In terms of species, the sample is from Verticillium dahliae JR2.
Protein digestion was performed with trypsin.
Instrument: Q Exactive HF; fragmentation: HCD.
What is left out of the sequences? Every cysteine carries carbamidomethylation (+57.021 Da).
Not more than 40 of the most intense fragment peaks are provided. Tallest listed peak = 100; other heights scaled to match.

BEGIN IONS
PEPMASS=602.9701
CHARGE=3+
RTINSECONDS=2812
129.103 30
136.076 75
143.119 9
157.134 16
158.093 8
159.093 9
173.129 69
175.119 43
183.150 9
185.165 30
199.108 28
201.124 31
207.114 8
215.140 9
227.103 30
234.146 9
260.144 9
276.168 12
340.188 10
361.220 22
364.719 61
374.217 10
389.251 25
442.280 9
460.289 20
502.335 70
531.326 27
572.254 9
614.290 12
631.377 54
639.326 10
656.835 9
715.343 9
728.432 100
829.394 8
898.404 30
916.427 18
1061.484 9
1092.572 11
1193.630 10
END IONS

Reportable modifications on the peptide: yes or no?
No, none to report.

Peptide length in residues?
16 residues in total.

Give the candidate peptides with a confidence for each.
SLFEHTGGSYPELITR (prob. 99%)

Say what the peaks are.
mz,ion
136.08,immonium Y
158.09,y1-NH3
173.13,a2
175.12,y1
199.11,PE-CO internal
201.12,b2
215.14,IT internal
227.10,PE internal
276.17,y2
340.19,PEL internal
364.72,y6^2+
389.25,y3
502.34,y4
614.29,b5
631.38,y5
656.84,y12-H2O^2+
715.34,b6
728.43,y6
829.39,b8
898.40,b9-H2O
916.43,b9
1092.57,y10
1193.63,y11

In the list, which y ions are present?
y1, y2, y3, y4, y5, y6, y10 and y11.